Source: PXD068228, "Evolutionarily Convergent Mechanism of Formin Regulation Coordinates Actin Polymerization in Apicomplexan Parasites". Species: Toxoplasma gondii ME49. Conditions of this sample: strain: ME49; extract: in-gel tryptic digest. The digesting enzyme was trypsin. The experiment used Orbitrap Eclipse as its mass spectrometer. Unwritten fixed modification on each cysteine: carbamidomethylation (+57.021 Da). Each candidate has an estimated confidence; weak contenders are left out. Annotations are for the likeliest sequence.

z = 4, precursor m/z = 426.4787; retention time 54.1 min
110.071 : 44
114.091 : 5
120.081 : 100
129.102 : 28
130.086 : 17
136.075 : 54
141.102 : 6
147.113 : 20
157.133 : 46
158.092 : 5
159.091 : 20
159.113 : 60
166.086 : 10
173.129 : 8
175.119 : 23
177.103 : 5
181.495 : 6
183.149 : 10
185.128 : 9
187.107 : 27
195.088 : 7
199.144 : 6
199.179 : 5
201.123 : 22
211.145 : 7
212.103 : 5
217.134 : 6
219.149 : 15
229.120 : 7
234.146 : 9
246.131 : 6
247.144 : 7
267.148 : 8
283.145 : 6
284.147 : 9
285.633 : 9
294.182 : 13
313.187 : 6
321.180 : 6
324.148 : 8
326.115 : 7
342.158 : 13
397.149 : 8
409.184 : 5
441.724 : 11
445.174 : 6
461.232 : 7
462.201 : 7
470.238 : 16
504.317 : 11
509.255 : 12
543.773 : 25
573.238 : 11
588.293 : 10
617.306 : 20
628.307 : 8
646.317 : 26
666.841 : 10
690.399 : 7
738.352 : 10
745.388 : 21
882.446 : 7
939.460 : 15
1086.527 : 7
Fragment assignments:
| m/z | ion |
|---|---|
| 147.11 | y1 |
| 234.15 | y2 |
| 321.18 | y3 |
| 509.26 | y5 |
| 646.32 | y6 |
| 745.39 | y7 |
| 882.45 | y8 |
| 441.72 | y8^2 |
| 939.46 | y9 |
| 470.24 | y9^2 |
| 1086.53 | y10 |
| 543.77 | y10^2 |
| 617.31 | y11^2 |
| 666.84 | y12^2 |
| 185.13 | b2 |
| 129.10 | y1-H2O |
| 130.09 | y1-NH3 |
| 246.13 | y5-H2O^2 |
| 628.31 | y6-H2O |
| 461.23 | y9-H2O^2 |
| 157.13 | a2 |
| 159.11 | internal SV-CO |
| 173.13 | internal LS-CO |
| 187.11 | internal SV |
| 195.09 | internal GH |
| 199.14 | internal VV |
| 201.12 | internal LS |
| 219.15 | internal VF-CO |
| 247.14 | internal VF |
| 342.16 | internal FGH |
| 110.07 | Imm-H |
| 120.08 | Imm-F |
Best hit: ALSVVFFGHVHSTSSK
Confidence: firm, 99%
Runners-up: none close
Formula: C78H119N21O22 | Calculated monoisotopic mass: 1701.8839 Da | Precursor error: +1.1 ppm | Explained intensity: 67% | Source protein: Uncharacterized protein (TGME49_226660, S8F0Z2) | Position in protein: 336-351 | Species: Toxoplasma gondii | Order not fixed by the main ion series: A1-L2, S3-V4, S12-T13